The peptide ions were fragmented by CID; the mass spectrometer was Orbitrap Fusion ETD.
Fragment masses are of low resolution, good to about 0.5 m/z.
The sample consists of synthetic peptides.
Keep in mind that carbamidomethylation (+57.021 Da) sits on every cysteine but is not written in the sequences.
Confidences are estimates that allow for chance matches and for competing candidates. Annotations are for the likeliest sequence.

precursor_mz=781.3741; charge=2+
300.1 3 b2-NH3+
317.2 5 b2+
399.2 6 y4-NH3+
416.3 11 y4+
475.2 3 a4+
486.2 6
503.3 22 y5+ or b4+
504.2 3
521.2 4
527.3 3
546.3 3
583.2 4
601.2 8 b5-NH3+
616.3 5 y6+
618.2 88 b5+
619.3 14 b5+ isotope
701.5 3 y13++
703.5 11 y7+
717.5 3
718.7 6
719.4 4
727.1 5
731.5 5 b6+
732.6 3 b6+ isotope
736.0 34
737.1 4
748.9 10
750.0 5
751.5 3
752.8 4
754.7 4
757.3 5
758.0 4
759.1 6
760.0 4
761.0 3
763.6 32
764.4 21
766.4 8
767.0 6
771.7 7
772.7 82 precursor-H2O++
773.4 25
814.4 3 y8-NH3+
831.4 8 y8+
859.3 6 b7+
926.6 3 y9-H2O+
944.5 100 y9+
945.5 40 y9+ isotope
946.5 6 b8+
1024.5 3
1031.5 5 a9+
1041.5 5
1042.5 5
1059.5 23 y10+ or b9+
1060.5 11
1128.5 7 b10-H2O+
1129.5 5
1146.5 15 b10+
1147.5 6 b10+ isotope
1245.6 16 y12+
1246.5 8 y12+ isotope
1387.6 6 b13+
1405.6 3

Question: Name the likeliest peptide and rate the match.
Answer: CRGEDLQSISPGSR
Conf.: 99%
Alternatives: n/a

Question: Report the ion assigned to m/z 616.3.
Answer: The m/z 616.3 peak is y6+, meaning the last 6 residues (ISPGSR), charge 1+.

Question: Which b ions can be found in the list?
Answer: b2, b5, b6, b7, b8, b10 and b13.